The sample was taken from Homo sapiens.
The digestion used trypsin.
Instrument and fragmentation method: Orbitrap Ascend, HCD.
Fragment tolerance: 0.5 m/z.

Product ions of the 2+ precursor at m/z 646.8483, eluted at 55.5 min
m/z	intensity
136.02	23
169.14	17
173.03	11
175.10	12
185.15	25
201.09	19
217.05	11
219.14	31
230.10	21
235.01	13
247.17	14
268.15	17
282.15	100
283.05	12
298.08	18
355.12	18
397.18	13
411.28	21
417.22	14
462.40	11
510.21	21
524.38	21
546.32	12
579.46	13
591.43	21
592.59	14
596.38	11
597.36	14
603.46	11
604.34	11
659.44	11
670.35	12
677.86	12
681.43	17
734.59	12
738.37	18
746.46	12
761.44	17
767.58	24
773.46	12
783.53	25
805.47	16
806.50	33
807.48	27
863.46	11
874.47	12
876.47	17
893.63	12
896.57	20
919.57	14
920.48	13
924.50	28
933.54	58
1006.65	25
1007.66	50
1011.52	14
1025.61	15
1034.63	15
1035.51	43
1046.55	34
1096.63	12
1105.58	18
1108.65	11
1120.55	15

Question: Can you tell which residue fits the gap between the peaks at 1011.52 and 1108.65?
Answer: Difference 97.13, in line with proline (P) (residue mass 97.05).

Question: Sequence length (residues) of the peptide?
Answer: Peptide length = 11 residues.

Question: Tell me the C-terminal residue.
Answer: Arginine, i.e. R.

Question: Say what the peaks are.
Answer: a2 at 169.14, y1 at 185.15, b3 at 268.15, y2 at 282.15, y3 or b4 at 397.18, y4 or b5 at 510.21, y10++ at 597.36, y5 at 670.35, y6 or b7 at 783.53, y7 or b8 at 896.57, b9 at 1011.52, y8 at 1025.61, y9 at 1096.63, b10 at 1108.65

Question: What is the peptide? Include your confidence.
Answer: VPAELIC(+57.02)LDPR(+10.01)
Confidence in the match: high